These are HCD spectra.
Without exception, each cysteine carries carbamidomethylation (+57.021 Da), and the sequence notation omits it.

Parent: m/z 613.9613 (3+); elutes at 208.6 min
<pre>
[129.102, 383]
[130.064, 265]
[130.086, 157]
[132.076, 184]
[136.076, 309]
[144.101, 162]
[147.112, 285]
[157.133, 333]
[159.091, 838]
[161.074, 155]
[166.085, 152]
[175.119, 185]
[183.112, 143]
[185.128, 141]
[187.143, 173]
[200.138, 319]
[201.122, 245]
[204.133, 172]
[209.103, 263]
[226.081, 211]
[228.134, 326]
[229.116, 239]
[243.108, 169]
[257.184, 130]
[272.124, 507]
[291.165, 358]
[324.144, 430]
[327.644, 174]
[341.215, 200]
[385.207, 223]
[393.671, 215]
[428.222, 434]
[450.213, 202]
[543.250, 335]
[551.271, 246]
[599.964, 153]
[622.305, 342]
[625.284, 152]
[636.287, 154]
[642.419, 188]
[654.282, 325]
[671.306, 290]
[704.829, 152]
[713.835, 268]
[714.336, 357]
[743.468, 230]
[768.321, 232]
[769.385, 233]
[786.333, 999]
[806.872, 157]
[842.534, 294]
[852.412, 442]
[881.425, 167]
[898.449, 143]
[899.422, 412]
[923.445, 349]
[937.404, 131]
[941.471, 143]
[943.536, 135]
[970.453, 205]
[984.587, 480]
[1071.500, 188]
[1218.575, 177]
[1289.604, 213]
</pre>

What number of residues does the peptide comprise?
Number of residues: 16.

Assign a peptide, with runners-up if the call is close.
[+43.0058]-AIWHAFTALDQDHSGK
Estimated confidence: 99%

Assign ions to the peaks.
{"129.102": "y1-H2O", "130.086": "y1-NH3", "147.112": "y1", "157.133": "int(AL-CO)", "159.091": "imm(W)", "185.128": "int(AL)", "200.138": "a2", "201.122": "int(LD-CO)", "204.133": "y2", "209.103": "int(HA)", "228.134": "b2", "229.116": "int(LD)", "291.165": "y3", "324.144": "int(WH)", "327.644": "y6-NH3++", "393.671": "y7++", "428.222": "y4", "450.213": "y8++", "543.250": "y5", "551.271": "b4", "622.305": "b5", "654.282": "y6-NH3", "671.306": "y6", "704.829": "y13-H2O++", "713.835": "y13++", "714.336": "y13++ isotope", "768.321": "y7-H2O", "786.333": "y7", "806.872": "y14++", "852.412": "b7-H2O", "899.422": "y8", "923.445": "b8-H2O", "970.453": "y9", "1071.500": "y10", "1218.575": "y11", "1289.604": "y12"}

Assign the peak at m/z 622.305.
It is b5 at m/z 622.305: the first 5 residues (AIWHA), charge 1+.

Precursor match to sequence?
The expected m/z is 613.9639, making the error -4.3 ppm.